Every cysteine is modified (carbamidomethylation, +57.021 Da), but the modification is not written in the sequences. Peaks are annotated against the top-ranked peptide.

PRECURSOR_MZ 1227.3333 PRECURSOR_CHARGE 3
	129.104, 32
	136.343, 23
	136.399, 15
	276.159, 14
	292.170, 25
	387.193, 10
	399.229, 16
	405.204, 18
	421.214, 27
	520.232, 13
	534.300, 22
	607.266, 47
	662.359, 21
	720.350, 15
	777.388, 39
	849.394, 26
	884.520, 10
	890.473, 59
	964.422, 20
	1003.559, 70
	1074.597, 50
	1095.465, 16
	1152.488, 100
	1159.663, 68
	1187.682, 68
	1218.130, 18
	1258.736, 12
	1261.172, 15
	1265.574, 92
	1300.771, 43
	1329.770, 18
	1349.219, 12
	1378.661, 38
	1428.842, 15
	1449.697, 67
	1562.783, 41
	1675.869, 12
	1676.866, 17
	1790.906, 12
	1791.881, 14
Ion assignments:
| m/z | ion |
|---|---|
| 1159.663 | y10 |
| 1258.736 | y11 |
| 1329.770 | y12 |
| 1428.842 | y13 |
| 1261.172 | b24(2+) |
Peptide matches:
1) AAQFIEEVKGNVPSHTEIDSVVAVPALFLQEVSR, 60%
Precursor neutral mass: 3678.978 Da
Looks chimeric with: YKELQDIIAILGMDEISDEEK/2 at m/z 1226.63, with y2 276.159, b2 292.170, y3 405.204, b3 421.214, y4 520.232, b4 534.300, y5 607.266, b5 662.359, y6 720.350, b6 777.388, y7 849.394, b7 890.473, y8 964.422, b8 1003.559, b9 1074.597, y9 1095.465, y10 1152.488, b10 1187.682, y11 1265.574, b11 1300.771, y12 1378.661, y13 1449.697, y14 1562.783, y15 1675.869, y16 1790.906

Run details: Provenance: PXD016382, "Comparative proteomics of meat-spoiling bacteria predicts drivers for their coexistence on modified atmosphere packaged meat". Sample details: material: bacterial cells; medium: meat simulation medium; time: exponential growth phase. For digestion, trypsin was used. The fragmentation method was HCD, and the measurements were made on Q Exactive HF-X.